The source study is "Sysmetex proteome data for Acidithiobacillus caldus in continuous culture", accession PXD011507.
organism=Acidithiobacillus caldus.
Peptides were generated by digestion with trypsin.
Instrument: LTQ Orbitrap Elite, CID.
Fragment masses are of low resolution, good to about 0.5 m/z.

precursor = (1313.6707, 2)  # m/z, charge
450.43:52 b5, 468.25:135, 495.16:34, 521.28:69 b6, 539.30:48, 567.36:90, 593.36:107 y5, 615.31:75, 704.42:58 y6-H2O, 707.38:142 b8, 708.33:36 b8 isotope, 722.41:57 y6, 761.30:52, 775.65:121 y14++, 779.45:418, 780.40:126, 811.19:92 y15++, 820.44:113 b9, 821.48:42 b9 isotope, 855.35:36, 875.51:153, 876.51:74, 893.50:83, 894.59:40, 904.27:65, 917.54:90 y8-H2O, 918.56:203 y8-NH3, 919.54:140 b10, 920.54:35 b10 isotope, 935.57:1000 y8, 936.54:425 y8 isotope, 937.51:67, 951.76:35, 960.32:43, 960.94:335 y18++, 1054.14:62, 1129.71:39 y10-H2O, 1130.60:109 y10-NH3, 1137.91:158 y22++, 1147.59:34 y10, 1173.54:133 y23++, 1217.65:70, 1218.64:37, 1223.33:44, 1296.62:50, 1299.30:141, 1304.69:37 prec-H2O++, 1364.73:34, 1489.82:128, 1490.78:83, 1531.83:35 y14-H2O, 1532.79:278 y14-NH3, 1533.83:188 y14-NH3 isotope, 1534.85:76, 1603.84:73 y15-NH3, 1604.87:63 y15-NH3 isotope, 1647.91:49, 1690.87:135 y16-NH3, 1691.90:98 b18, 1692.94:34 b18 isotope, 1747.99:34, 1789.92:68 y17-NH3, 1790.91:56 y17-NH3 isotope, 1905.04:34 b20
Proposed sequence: [Gln->pyro-Glu]-QAVAPAGEIVSAPAFSPDGRELAYAR
Reliability: 0.99
Modifications: cyclisation to pyroglutamate on the N-terminus | Calculated mass: 2625.3187 Da | Explained intensity: 66% | Measured neutral mass: 2625.327 Da